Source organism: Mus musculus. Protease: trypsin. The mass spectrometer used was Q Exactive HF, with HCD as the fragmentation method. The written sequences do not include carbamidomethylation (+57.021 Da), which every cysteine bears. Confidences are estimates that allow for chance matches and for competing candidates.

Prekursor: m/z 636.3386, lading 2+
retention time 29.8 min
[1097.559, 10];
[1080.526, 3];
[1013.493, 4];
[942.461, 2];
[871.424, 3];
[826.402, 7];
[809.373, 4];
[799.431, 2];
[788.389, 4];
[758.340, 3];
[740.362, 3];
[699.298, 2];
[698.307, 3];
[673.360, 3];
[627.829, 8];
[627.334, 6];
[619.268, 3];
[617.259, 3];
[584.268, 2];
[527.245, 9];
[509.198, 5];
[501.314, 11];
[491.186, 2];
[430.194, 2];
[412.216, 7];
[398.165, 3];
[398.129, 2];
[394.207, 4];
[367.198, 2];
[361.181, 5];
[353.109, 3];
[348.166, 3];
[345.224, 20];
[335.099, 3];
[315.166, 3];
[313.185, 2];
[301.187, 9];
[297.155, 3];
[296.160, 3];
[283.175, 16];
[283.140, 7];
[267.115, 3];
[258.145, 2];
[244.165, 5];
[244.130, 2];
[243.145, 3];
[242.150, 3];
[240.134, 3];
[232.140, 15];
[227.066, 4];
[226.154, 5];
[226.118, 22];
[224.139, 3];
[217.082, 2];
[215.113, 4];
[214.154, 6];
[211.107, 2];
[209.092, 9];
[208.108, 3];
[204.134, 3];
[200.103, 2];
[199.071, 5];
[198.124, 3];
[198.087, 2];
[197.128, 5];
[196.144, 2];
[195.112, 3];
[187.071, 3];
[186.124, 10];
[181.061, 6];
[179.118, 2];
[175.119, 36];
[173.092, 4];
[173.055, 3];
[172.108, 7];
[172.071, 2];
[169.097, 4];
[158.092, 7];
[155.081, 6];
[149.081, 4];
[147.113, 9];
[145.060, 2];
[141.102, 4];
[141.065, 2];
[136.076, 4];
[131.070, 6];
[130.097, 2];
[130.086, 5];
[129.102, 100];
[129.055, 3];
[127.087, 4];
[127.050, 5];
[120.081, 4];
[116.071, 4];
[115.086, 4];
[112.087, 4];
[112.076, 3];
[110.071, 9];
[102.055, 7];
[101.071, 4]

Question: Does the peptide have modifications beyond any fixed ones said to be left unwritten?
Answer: No modification to report.

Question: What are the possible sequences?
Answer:
#1 QLAALREEADR (99%)

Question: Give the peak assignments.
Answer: y1 (175.119) | b10 (1097.559) | precursor-NH3 2+ (627.829) | imm. E (102.055) | y1-NH3 (158.092) | a2 (214.154) | precursor-H2O 2+ (627.334) | y3 (361.181) | a1 (101.071) | imm. R-NH3 (112.087) | y9-NH3 (1013.493) | b2 (242.150) | b10-NH3 (1080.526) | b3-NH3 (296.160) | y5 (619.268) | y6-NH3 (758.340) | y7-NH3 (871.424) | b2-H2O (224.139) | y8-NH3 (942.461) | b4-NH3 (367.198) | b3 (313.185)

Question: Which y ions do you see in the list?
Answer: y1, y3 and y5.

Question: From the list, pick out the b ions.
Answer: b2, b3 and b10.

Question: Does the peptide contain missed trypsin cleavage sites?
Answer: Count: 1. Location: after R6.

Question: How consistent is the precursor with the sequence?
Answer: The mass error is -0.2 ppm, as the calculated m/z is 636.3388.